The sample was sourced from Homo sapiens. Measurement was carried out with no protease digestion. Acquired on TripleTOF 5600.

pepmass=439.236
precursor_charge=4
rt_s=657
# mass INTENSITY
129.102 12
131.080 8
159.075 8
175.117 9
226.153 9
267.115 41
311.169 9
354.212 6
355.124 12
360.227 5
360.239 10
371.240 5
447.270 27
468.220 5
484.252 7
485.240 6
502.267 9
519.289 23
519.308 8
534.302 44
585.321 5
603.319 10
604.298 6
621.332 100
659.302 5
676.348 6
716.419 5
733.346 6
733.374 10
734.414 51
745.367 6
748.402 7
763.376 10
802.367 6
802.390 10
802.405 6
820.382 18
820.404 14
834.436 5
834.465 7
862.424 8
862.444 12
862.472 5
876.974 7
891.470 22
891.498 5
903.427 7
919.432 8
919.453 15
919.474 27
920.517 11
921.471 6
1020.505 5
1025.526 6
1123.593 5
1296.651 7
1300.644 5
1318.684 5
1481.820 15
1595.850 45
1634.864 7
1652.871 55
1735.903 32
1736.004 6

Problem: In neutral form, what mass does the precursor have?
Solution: (m/z − 1.00728) × 4 = 1752.915 Da.

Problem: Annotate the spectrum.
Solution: y1 (175.117), y3 (360.239), y4 (447.270), y5 (534.302), y6 (621.332), y6 2+ (311.169), y7 (734.414), y9 (920.517), y13 (1481.820), y14 (1595.850), y15 (1652.871), b2 (159.075), b9 (1020.505), y6-H2O (603.319), y6-NH3 (604.298), y7-H2O (716.419), y15-H2O (1634.864), b8-H2O (903.427), a2 (131.080)

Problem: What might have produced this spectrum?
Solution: TGNYRIESVLSSSGKR (confidence 0.99)

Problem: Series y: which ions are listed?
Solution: y1, y3, y4, y5, y6, y7, y9, y13, y14 and y15.

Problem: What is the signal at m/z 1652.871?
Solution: The ion y15 accounts for m/z 1652.871: the last 15 residues (GNYRIESVLSSSGKR), charge 1+.

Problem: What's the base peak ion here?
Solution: The ion at m/z 621.332 is y6, corresponding to the last 6 residues (SSSGKR), charge 1+.